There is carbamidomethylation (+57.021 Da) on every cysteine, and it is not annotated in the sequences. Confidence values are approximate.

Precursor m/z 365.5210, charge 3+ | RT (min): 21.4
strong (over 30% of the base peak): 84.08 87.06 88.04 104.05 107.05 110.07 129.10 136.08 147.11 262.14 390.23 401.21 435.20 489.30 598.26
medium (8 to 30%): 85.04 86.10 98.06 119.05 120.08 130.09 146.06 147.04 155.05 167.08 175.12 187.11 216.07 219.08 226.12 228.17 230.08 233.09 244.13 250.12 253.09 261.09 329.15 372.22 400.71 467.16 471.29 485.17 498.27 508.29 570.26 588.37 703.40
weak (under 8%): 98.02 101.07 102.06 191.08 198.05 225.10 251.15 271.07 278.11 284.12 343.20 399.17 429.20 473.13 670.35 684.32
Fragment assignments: [(136.08, "immonium Y"), (84.08, "immonium K-NH3"), (129.10, "y1-H2O"), (489.30, "y4"), (87.06, "a1"), (262.14, "y2"), (147.11, "y1"), (88.04, "immonium D"), (390.23, "y3"), (130.09, "y1-NH3"), (588.37, "y5"), (187.11, "y3-NH3++"), (703.40, "y6"), (250.12, "a2"), (329.15, "internal NDV"), (261.09, "b2-NH3"), (471.29, "y4-H2O"), (372.22, "y3-H2O"), (244.13, "y2-H2O"), (400.71, "y7-NH3++"), (343.20, "y6-H2O++"), (278.11, "b2")]
Proposed sequence: NYNDVVKDK (high, 99%)
Formula: C47H75N13O17
Calculated monoisotopic mass: 1093.5404 Da
Explained intensity: 51%
Likely interfering peptide: YRDYPPER (3+, m/z 365.84): y1 175.12, y3 401.21, b3 435.20, y4 498.27, b4 598.26

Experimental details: Material from Schistosoma mansoni was analysed. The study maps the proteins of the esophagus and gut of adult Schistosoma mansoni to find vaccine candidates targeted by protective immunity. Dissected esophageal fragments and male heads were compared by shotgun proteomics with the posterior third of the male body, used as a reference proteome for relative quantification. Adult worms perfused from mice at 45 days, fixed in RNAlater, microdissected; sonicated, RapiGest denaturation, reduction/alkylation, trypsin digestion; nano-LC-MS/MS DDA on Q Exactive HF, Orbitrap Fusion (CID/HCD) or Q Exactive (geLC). Sample conditions: material: esophageal fragment; time: adult, 45 days after mouse infection. For digestion, trypsin was used.